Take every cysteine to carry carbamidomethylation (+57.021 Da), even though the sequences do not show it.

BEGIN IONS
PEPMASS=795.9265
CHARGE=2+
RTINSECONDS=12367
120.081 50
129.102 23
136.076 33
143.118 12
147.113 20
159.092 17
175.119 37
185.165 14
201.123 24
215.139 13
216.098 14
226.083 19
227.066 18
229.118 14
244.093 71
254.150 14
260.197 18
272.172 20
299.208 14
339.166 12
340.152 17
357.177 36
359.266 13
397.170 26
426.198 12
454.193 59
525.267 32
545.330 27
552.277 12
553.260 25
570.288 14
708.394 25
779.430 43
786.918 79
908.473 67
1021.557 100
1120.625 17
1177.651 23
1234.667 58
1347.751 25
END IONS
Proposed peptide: unassigned

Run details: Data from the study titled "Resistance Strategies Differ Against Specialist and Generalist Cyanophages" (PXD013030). enzyme=trypsin. Instrument: Q Exactive (fragmentation by HCD).